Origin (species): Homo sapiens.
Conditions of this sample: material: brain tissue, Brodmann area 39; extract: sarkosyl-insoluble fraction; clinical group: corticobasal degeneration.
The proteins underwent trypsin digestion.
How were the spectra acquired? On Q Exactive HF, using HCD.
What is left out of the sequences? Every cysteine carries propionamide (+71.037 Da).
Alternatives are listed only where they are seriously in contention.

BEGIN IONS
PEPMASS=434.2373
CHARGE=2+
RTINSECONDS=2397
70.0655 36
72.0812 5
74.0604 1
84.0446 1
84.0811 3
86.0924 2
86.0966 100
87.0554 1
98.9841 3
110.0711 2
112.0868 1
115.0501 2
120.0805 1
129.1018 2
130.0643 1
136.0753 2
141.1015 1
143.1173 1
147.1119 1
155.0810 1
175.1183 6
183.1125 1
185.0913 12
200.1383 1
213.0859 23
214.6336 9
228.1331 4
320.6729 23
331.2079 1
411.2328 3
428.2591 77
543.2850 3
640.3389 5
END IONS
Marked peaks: 175.1183 y1, 331.2079 y3, 428.2591 y4, 214.6336 y4^2, 543.2850 y5, 640.3389 y6, 320.6729 y6^2, 115.0501 b2, 228.1331 b3, 411.2328 y4-17, 87.0554 a2, 200.1383 a3, 155.0810 PG internal, 185.0913 PD-28 internal, 213.0859 PD internal, 70.0655 immonium P, 72.0812 immonium V, 86.0966 immonium L/I, 112.0868 immonium R-17
Suggested sequence: GGLPDPGVR
Est. probability: 99%
Lower-ranked matches: n/a
Modified residues: none; Calculated monoisotopic mass: 866.4610 Da; Matched intensity: 93%; Bond coverage: 6 of 8; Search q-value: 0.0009; Source protein: Hyaluronan and proteoglycan link protein 2 (HAPLN2, Q9GZV7); Species: Homo sapiens; Precursor neutral mass: 866.460 Da